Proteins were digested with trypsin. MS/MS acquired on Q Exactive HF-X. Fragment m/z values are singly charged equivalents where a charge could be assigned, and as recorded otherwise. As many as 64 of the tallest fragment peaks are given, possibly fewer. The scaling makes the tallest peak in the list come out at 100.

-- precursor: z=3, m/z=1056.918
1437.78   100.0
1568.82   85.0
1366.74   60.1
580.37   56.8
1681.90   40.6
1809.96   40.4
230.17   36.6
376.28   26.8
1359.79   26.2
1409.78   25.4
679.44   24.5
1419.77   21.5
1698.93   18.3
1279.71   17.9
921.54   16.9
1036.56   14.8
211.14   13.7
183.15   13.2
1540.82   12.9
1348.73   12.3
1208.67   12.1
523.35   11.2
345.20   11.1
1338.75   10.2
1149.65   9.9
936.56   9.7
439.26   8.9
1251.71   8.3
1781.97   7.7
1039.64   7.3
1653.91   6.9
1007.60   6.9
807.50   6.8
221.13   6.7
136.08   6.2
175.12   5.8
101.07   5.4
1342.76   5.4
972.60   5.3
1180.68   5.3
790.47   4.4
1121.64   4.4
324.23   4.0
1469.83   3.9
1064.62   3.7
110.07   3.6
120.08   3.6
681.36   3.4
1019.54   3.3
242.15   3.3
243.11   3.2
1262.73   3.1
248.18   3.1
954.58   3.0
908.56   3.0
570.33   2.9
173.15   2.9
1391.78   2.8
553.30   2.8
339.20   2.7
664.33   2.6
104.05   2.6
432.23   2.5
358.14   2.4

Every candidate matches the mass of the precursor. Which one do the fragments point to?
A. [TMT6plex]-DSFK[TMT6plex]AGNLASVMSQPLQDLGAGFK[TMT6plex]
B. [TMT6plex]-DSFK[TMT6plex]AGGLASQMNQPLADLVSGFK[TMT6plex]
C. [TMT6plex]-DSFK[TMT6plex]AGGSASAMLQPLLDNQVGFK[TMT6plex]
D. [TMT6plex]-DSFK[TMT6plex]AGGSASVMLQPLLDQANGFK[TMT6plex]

Best fit: C
The number of matched b and y ions is 8 for A, 9 for B, 23 for C and 12 for D.

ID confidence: confident
Interpreted peaks: 376.28 is y1, 523.35 is y2, 580.37 is y3, 679.44 is y4, 807.50 is y5, 921.54 is y6, 1036.56 is y7, 1149.65 is y8, 1262.73 is y9, 1359.79 is y10, 345.20 is b1, 432.23 is b2, 936.56 is b4, 1007.60 is b5, 1064.62 is b6, 1121.64 is b7, 1208.67 is b8, 1279.71 is b9, 1366.74 is b10, 1437.78 is b11, 1568.82 is b12, 1681.90 is b13, 1809.96 is b14, 790.47 is y5-NH3, 1019.54 is y7-NH3, 1342.76 is y10-NH3, 1469.83 is y11-H2O, 1348.73 is b10-H2O, 1419.77 is b11-H2O, 908.56 is a4, 1180.68 is a8, 1251.71 is a9, 1338.75 is a10, 1409.78 is a11, 1540.82 is a12, 1653.91 is a13, 1781.97 is a14, 183.15 is internal PL-CO, 211.14 is internal PL, 242.15 is internal LQ, 243.11 is internal NQ, 324.23 is internal PLL, 339.20 is internal LQP, 358.14 is internal DNQ, 439.26 is internal PLLD, 553.30 is internal PLLDN, 681.36 is internal PLLDNQ, 101.07 is imm Q, 104.05 is imm M, 120.08 is imm F, 230.17 is tag ion